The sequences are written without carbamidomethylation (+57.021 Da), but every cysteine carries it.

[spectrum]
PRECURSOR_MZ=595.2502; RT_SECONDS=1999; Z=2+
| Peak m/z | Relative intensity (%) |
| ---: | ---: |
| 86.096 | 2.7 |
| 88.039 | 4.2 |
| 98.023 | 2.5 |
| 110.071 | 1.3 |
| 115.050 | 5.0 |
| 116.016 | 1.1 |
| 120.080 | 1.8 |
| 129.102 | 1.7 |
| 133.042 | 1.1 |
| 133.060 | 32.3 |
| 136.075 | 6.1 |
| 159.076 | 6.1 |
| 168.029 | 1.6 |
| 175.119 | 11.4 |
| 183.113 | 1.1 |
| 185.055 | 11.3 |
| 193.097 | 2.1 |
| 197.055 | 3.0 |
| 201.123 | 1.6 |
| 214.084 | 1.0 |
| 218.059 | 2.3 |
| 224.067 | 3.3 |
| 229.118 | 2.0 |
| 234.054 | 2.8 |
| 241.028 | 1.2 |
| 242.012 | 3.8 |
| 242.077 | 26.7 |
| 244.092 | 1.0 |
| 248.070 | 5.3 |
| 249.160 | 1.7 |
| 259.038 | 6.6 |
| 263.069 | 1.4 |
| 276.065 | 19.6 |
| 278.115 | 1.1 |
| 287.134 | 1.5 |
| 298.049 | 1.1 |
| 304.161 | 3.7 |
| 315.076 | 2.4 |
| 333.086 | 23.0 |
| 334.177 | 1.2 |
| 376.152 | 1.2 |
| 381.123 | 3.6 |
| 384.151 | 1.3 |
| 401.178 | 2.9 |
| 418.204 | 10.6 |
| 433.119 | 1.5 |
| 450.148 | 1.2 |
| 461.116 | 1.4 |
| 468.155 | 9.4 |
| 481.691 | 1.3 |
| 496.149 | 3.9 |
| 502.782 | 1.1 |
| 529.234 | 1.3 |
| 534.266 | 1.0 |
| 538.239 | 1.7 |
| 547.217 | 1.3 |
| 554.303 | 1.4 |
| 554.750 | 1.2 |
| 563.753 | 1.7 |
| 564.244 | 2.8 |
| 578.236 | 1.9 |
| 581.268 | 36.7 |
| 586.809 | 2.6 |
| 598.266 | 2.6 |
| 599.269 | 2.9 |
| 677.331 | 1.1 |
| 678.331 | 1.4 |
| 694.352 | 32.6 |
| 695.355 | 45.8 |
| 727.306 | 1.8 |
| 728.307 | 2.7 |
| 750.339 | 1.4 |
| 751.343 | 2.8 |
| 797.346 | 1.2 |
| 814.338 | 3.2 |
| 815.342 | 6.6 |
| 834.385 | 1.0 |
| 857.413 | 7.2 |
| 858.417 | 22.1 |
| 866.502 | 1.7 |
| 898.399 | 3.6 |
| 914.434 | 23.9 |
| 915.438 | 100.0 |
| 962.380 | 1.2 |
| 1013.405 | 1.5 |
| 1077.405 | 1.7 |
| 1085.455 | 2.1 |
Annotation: 175.119 (y1), 304.161 (y2), 418.204 (y3), 581.268 (y4), 694.352 (y5), 857.413 (y6), 914.434 (y7), 276.065 (b2), 333.086 (b3), 496.149 (b4), 287.134 (y2-17), 401.178 (y3-17), 564.244 (y4-17), 677.331 (y5-17), 315.076 (b3-18), 88.039 (a1), 248.070 (a2), 468.155 (a4), 334.177 (int GYI), 381.123 (int CGY), 86.096 (imm(L/I)), 133.042 (imm(C(cam))), 136.075 (imm(Y))
Proposed peptide: DCGYIYNER
Chance of being right: 0.99
PTMs: only the fixed ones
Chemical formula: C50H72N14O18S
Theoretical neutral mass: 1188.4870 Da
Precursor mass error: -0.9 ppm
Intensity explained: 38%
Backbone bonds with an ion: 7 of 8
Protein match: Rubredoxin-like domain-containing protein (KIW84_051811, A0A9D4WN23)
Residues: 129-137
Organism: Pisum sativum
Stretches of unproven order: D1-C2

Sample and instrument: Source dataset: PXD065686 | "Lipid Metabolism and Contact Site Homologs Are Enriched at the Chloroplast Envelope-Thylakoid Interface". The analysed material came from Lathyrus oleraceus. Sample details: material: chloroplast membrane fraction; extract: sucrose gradient membrane fraction, in-gel tryptic digest. The digesting enzyme was trypsin. Spectra from Orbitrap Eclipse.